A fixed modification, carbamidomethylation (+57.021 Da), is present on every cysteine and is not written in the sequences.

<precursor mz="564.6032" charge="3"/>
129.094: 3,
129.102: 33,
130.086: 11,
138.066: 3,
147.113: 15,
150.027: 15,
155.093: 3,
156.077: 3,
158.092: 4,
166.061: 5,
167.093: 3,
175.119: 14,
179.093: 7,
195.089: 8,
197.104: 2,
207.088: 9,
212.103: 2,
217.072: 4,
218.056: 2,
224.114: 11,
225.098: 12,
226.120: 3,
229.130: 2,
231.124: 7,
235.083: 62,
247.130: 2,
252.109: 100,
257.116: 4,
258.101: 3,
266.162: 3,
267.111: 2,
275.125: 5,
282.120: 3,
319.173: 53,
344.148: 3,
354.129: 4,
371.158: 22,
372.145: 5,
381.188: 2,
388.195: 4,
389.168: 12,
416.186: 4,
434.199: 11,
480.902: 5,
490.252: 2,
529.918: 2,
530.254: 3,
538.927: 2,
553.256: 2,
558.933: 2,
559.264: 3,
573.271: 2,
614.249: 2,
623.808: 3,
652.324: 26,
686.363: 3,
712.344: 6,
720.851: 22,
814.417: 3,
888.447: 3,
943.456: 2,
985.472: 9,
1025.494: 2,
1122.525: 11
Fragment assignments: 175.119 is y1 +R, 319.173 is y3 +GS, 434.199 is y4 +D, 623.808 is y11^2+, 652.324 is y12^2+ +G, 720.851 is y13^2+ +H, 480.902 is y13^3+, 252.109 is b2 +NH, 389.168 is b3 +H, 195.089 is b3^2+, 158.092 is y1-NH3, 416.186 is y4-H2O, 573.271 is y5-NH3, 686.363 is y6-NH3, 814.417 is y7-NH3, 943.456 is y8-NH3, 712.344 is y13-NH3^2+, 235.083 is b2-NH3, 371.158 is b3-H2O, 372.145 is b3-NH3, 224.114 is a2, 558.933 is precursor-NH3^3+, 247.130 is internal-HH-CO, 275.125 is internal-HH, 282.120 is internal-HGS, 559.264 is precursor-NH3^3+ 13C
Candidates:
1. NHHGSAQEQLRDGSR: 99%
Modified residues: none; Calculated mass: 1690.7884 Da; Share of listed intensity explained: 65%; Bonds covered: 6 of 14; Protein's organism: Homo sapiens; Neutral mass: 1690.788 Da; Order not shown by the fragments: N1-H2, S5-R11, G13-S14

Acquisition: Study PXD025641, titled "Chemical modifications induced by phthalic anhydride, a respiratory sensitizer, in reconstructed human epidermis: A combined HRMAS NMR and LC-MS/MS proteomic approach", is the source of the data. Sample origin: Homo sapiens. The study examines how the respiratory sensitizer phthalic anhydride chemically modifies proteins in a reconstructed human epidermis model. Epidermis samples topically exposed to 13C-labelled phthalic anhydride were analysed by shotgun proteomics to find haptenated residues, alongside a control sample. Sample conditions: material: reconstructed human epidermis; treatment: phthalic anhydride (13C). Protein digestion was performed with trypsin. Acquisition was done on Q Exactive HF.